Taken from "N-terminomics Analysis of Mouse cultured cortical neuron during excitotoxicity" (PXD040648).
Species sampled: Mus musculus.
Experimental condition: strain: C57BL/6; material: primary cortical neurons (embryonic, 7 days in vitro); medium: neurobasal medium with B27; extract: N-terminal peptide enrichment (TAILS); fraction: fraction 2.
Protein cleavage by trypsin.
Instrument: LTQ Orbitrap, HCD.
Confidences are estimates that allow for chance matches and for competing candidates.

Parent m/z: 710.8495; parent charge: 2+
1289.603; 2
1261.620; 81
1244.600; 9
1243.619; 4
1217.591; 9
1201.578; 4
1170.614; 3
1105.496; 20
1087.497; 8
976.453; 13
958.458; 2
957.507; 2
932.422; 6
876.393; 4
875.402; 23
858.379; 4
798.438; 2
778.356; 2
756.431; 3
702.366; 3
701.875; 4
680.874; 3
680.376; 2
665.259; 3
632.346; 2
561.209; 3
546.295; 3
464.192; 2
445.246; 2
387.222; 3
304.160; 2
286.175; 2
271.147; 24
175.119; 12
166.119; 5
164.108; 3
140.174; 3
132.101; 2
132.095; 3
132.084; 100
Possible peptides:
* [+28.0313]-MK[+28.0313]ETPLSNC[+57.0215]ER, strong
Modified residues: dimethylation on the N-terminus, dimethylation on K2 and carbamidomethylation on C9
Molecular formula: C58H101N17O20S2
Mass error: -0.4 ppm
Matched intensity: 75%
Backbone bonds with an ion: 9 of 10
Source protein: Exosome complex component RRP45 (Exosc9, Q9JHI7)
Residues whose order the peaks leave open: S7-N8
Ion assignments:
* 175.119 = y1+
* 304.160 = y2+
* 464.192 = y3+
* 778.356 = y6+
* 875.402 = y7+
* 976.453 = y8+
* 1105.496 = y9+
* 1261.620 = y10+
* 445.246 = b3+
* 546.295 = b4+
* 756.431 = b6+
* 957.507 = b8+
* 561.209 = y4-NH3+
* 858.379 = y7-NH3+
* 1243.619 = y10-H2O+
* 1244.600 = y10-NH3+
* 132.084 = a1+
* 286.175 = internal K[+28.0313]E
* 387.222 = internal K[+28.0313]ET